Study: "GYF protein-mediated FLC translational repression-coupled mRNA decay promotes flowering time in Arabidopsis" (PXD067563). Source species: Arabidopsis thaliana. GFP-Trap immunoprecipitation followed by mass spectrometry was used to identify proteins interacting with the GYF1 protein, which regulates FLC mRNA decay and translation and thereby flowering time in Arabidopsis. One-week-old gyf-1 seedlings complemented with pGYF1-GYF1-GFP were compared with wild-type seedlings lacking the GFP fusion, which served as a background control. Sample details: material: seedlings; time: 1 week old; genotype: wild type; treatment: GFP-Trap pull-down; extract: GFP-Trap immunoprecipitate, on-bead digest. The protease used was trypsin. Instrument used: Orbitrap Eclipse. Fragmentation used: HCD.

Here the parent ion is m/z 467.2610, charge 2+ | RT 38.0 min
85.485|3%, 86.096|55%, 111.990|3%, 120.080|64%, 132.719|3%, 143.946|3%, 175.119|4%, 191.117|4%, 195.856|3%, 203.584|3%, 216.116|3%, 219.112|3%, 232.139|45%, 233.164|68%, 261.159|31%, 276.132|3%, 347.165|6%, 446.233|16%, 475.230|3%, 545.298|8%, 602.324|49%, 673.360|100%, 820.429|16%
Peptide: LFAGVVDGR
Estimated probability: 99%
Next best: n/a
Mods: none | Calculated mass: 932.5080 Da | Share of listed intensity explained: 95% | Cleavages seen: 8 of 8 | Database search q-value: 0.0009 | Specificity: one end was not made by the enzyme
Annotated peaks: 175.12 y1, 232.14 y2, 347.17 y3, 446.23 y4, 545.30 y5, 602.32 y6, 673.36 y7, 820.43 y8, 261.16 b2, 233.16 a2, 191.12 FA-CO internal, 219.11 FA internal, 276.13 FAG internal, 86.10 imm. L/I, 120.08 imm. F